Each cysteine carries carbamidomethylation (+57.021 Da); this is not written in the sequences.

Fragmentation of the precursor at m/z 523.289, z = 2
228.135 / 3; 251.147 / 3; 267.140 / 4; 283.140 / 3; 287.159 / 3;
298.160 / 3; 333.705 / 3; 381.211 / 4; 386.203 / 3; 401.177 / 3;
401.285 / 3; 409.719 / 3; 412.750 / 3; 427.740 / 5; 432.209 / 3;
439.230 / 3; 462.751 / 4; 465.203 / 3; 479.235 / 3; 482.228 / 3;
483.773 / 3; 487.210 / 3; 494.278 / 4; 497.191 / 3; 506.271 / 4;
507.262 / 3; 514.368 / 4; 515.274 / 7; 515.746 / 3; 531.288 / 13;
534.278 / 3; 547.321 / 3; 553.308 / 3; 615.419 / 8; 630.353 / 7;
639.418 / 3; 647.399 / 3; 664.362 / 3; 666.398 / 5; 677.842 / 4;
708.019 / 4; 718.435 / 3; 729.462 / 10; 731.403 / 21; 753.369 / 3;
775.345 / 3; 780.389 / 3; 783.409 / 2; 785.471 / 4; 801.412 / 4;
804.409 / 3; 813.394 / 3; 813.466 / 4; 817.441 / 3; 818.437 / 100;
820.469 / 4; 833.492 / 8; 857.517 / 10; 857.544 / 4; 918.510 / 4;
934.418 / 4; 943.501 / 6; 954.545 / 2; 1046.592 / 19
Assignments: 531.288 [y4], 630.353 [y5 +V], 731.403 [y6 +T], 818.437 [y7 +S], 409.719 [y7(2+)], 228.135 [b2 +NI], 515.274 [b5 +STV], 401.177 [y3-17], 801.412 [y7-17]
Peptide call: NISTVINER - 95%
Molecular formula: C43H76N14O16; Calculated mass: 1044.5564 Da; Share of listed intensity explained: 42%; Bond coverage: 4 of 8; Precursor neutral mass: 1044.563 Da; Order not shown by the fragments: N1-I2, I6-R9

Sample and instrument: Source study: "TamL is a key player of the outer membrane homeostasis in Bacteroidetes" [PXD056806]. The biological source of the sample is Flavobacterium johnsoniae. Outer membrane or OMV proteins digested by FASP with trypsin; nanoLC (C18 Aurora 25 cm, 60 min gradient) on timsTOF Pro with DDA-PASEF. Recorded for this sample: medium: CYE medium. For digestion, trypsin was used. The data come from timsTOF Pro.